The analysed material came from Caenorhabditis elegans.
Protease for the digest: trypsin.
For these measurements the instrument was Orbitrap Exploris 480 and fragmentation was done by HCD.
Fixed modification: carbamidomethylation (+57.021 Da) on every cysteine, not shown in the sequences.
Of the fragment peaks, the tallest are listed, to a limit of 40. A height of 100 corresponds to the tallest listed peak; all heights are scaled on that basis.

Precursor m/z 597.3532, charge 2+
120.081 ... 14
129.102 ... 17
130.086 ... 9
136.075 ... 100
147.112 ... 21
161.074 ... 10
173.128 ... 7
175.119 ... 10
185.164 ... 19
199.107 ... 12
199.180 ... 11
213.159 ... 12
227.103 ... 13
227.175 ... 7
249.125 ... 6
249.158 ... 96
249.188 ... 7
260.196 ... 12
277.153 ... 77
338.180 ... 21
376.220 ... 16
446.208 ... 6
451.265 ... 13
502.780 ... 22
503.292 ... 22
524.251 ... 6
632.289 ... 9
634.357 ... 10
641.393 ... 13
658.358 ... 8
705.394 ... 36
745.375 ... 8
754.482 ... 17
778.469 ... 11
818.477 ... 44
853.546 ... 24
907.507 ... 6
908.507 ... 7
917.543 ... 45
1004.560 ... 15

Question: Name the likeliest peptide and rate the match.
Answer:
  YLVLANM(ox)LIK	high

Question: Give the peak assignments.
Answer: {"136.075": "immonium Y", "249.158": "a2", "277.153": "b2", "917.543": "y8", "818.477": "y7", "705.394": "y6", "853.546": "y8-CH4SO", "503.292": "y4-NH3", "147.112": "y1", "185.164": "internal LV-CO", "754.482": "y7-CH4SO", "129.102": "y1-H2O", "376.220": "b3", "641.393": "y6-CH4SO", "213.159": "internal LV", "260.196": "y2", "199.180": "internal LI-CO", "634.357": "y5", "130.086": "y1-NH3", "227.175": "internal LI", "446.208": "internal LANM(ox)"}

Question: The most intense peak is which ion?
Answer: At m/z 136.075: immonium Y, corresponding to the immonium ion of tyrosine.

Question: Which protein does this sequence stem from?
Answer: COP9 signalosome complex subunit 2 (csn-2, O01422), residues 279 to 288.

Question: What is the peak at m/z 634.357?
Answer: At m/z 634.357 the ion is y5, which denotes the last 5 residues (NMLIK), charge 1+.

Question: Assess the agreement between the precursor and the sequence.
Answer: The theoretical m/z is 597.3518, which gives an error of +2.4 ppm.